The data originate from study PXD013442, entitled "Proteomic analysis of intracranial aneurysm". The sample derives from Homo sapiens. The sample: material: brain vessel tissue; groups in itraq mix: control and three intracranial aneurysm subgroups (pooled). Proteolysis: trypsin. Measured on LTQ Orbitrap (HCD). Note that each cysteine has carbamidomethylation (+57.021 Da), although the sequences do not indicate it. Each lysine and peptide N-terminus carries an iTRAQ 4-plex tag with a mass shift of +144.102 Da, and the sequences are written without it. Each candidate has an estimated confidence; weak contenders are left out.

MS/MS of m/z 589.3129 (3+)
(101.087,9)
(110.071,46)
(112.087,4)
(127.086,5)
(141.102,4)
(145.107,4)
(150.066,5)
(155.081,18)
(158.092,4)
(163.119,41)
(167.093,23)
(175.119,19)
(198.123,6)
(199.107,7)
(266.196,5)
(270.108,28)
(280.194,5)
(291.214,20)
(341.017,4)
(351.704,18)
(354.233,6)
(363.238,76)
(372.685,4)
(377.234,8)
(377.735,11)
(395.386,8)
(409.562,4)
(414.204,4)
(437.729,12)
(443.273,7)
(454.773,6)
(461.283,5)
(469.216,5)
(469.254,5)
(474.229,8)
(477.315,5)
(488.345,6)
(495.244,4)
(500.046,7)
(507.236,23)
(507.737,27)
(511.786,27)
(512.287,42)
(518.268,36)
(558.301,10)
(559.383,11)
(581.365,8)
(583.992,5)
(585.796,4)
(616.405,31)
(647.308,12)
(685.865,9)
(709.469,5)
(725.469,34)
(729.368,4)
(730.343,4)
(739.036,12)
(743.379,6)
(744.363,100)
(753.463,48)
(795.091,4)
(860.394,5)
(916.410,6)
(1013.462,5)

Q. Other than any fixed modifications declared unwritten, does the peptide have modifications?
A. Nope.

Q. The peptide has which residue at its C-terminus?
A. R, that is, arginine.

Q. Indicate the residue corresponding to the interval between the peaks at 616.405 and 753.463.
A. With a residue mass of 137.059, histidine (H) matches the gap of 137.058.

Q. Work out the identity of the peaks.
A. y1 +R at 175.119, y4 +SQQ at 518.268, y5 +E at 647.308, y6 +P at 744.363, y6++ at 372.685, y8 +GD at 916.410, y9 +P at 1013.462, y9++ at 507.236, b2 +KA at 488.345, b3 +A at 559.383, b3++ at 280.194, b4 +G at 616.405, b5 +H at 753.463, b5++ at 377.234, b8++ +PGD at 511.786, y1-NH3 at 158.092, y3-NH3 at 414.204, a5 at 725.469, internal PG-CO at 127.086, internal PG at 155.081, internal PGD at 270.108, imm H at 110.071, imm R-NH3 at 112.087, tag ion at 145.107, y9++ iso1 at 507.737

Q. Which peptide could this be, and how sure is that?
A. KAAGHPGDPESQQR 0.99

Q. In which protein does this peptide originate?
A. Talin-1 (TLN1, Q9Y490), residues 1171 to 1184.

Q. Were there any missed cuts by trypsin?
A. 1 (after K1).

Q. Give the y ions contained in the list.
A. y1, y4, y5, y6, y8 and y9.